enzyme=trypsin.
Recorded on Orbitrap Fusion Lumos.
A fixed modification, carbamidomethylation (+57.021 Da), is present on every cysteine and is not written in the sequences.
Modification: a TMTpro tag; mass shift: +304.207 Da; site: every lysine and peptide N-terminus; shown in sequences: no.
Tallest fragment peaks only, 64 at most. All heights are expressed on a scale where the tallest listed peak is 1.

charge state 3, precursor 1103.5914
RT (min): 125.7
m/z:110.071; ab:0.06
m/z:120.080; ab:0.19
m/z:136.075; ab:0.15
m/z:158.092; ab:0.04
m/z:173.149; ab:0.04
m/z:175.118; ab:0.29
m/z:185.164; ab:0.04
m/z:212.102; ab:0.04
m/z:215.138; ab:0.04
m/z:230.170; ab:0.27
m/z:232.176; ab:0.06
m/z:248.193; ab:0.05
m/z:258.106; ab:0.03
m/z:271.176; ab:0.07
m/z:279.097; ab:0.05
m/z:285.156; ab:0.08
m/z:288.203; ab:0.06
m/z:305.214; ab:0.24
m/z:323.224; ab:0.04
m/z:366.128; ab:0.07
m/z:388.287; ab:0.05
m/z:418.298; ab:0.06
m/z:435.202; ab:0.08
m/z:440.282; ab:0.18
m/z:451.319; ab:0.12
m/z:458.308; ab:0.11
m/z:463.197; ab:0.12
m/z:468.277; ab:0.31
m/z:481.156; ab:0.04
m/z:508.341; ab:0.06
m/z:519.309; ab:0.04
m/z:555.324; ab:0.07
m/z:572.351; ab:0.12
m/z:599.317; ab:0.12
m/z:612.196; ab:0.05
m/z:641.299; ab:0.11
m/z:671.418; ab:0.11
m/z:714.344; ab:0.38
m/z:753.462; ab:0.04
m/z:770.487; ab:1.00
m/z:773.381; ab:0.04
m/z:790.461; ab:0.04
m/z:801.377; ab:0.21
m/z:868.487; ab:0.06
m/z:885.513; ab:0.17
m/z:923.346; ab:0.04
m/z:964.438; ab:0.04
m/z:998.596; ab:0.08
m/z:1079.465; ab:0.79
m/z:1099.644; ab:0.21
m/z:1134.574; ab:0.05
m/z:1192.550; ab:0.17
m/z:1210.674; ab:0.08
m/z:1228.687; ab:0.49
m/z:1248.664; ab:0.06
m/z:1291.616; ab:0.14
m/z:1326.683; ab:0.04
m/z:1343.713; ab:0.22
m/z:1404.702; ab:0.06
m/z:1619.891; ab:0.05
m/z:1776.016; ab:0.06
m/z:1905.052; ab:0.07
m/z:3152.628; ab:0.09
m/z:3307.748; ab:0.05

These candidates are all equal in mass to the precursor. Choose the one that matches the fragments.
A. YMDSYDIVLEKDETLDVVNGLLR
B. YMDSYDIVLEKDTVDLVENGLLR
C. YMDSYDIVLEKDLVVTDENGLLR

Answer: A
The b and y ions that match come to 22 for A, 17 for B and 17 for C.

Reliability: 0.99
Fragment annotation: 136.075 is immonium Y; 158.092 is y(1)-NH3; 175.118 is y(1); 215.138 is internal-TL; 271.176 is y(2)-NH3; 279.097 is internal-YD; 285.156 is internal-NGL; 288.203 is y(2); 305.214 is cleaved tag; 366.128 is internal-DSY; 440.282 is a(1); 458.308 is y(4); 468.277 is b(1); 481.156 is internal-DSYD; 555.324 is y(5)-NH3; 572.351 is y(5); 599.317 is b(2); 671.418 is y(6); 714.344 is b(3); 753.462 is y(7)-NH3; 770.487 is y(7); 773.381 is a(4); 790.461 is internal-LEKD; 801.377 is b(4); 868.487 is y(8)-NH3; 885.513 is y(8); 964.438 is b(5); 998.596 is y(9); 1079.465 is b(6); 1099.644 is y(10); 1192.550 is b(7); 1210.674 is y(11)-H2O; 1228.687 is y(11); 1291.616 is b(8); 1326.683 is y(12)-NH3; 1343.713 is y(12); 1404.702 is b(9); 1776.016 is y(13); 1905.052 is y(14)